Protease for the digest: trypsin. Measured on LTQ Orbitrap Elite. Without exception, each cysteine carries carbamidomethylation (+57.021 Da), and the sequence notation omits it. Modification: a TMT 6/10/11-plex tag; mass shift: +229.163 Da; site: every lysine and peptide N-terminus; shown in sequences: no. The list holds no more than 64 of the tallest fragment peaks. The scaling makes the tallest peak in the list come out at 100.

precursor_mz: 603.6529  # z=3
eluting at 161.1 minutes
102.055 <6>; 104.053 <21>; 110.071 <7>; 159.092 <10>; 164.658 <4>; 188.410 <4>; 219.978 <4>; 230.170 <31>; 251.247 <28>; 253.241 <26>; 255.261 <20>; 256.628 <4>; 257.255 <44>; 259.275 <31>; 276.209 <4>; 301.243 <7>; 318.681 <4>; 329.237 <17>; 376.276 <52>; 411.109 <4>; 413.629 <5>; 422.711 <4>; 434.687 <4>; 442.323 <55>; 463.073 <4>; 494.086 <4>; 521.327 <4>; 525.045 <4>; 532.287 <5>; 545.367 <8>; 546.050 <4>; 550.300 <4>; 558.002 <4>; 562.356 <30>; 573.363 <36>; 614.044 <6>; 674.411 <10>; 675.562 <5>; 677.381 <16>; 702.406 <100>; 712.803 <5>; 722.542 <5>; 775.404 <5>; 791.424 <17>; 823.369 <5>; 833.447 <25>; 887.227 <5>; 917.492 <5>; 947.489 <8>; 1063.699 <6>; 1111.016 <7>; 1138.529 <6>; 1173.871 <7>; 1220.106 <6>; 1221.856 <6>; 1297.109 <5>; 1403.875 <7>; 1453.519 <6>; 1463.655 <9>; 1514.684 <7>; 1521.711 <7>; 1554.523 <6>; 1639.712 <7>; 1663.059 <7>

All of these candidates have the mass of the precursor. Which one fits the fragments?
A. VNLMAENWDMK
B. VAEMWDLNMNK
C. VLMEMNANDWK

Candidate C. The counts of b and y ions that match are 2 for A, 2 for B and 10 for C.

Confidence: firm, 99%
Ion assignments: 702.406 = b4 | 442.323 = b2 | 376.276 = y1 | 573.363 = b3 | 230.170 = tag ion | 562.356 = y2 | 833.447 = b5 | 104.053 = imm. M | 329.237 = b1 | 791.424 = y4 | 677.381 = y3 | 674.411 = a4 | 159.092 = imm. W | 545.367 = a3 | 947.489 = b6 | 301.243 = a1 | 102.055 = imm. E